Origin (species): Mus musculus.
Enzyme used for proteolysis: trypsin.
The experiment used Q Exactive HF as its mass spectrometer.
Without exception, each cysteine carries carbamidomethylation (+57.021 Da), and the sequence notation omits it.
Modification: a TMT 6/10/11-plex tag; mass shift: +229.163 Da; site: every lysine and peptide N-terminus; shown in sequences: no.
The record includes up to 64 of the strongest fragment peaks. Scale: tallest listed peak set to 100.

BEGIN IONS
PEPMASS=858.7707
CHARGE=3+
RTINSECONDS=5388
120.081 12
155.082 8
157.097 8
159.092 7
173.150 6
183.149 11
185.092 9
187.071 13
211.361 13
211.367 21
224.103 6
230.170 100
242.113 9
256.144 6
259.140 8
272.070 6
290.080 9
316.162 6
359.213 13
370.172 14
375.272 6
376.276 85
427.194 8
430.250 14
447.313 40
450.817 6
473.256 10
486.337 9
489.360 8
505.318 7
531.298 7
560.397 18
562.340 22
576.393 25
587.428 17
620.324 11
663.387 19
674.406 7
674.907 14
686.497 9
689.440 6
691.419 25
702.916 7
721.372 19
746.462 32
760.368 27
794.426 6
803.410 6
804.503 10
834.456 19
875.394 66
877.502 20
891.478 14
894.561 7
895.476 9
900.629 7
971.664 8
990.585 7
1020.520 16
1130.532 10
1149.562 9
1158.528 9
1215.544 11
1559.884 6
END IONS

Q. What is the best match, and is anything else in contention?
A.
1) EATNDDPWGPSGQLMGEIAK - 99%

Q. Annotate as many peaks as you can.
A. 159.092 W immonium; 224.103 int(GPS-H2O); 230.170 intact tag; 242.113 int(GPS); 359.213 b1; 370.172 int(PSGQ); 376.276 y1; 430.250 b2; 447.313 y2; 531.298 b3; 560.397 y3; 689.440 y4; 746.462 y5; 760.368 b5; 875.394 b6; 877.502 y6; 990.585 y7; 1130.532 a8; 1158.528 b8; 1215.544 b9
Looks chimeric with: NEFTLGEECELETMTGEK [z=3] - 473.256 b2; 505.318 y2; 562.340 y3; 620.324 b3; 663.387 y4; 721.372 b4; 794.426 y5; 834.456 b5; 891.478 b6; 895.476 y6; 1020.520 b7; 1149.562 b8